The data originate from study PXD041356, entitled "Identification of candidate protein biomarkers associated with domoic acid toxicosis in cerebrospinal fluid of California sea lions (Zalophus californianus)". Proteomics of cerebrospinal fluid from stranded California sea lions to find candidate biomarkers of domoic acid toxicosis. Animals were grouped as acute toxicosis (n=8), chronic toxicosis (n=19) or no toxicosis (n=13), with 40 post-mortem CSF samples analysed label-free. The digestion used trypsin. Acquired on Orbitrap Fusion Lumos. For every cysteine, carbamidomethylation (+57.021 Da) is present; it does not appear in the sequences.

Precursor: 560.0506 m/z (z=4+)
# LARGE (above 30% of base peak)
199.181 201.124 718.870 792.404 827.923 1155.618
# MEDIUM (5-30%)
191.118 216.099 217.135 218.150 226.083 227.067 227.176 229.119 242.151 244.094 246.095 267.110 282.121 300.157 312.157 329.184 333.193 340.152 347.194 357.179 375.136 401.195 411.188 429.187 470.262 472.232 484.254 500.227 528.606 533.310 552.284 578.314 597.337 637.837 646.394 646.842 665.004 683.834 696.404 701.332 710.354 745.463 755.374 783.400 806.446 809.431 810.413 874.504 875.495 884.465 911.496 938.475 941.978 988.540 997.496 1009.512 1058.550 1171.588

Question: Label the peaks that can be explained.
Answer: y2+ +AK = 218.150, y3+ +E = 347.194, y4+ +H = 484.254, y5+ +L = 597.337, y6+ +V = 696.404, y8+ +SQ = 911.496, y10+ +PF = 1155.618, y10++ = 578.314, y11++ +H = 646.842, y13++ +GS = 718.870, y14++ +F = 792.404, y14+++ = 528.606, y15++ +A = 827.923, y15+++ = 552.284, y16++ +I = 884.465, y17++ +D = 941.978, b2+ +IL = 227.176, b4+ +QD = 470.262, y2-NH3+ = 201.124, y3-H2O+ = 329.184, y7-H2O+ = 806.446, y11-H2O++ = 637.837, y13-NH3++ = 710.354, y14-H2O++ = 783.400, y18-NH3++ = 997.496, a2+ = 199.181, int(SQ) = 216.099, int(DI) = 229.119, int(LQ) = 242.151, int(QD) = 244.094, int(HE) = 267.110, int(GSH) = 282.121, int(DIA) = 300.157, int(LQD) = 357.179, int(FGSH) = 429.187

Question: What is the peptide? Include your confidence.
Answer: ILQDIAFGSHPFSQVLHEAK
Certainty: 0.99
Likely interfering peptide: MNEVISLWK, 2+, precursor 560.30. Ions: y2+ = 333.193, b3+ = 375.136, y4+ = 533.310, y5+ = 646.394, y6+ = 745.463, y7+ = 874.504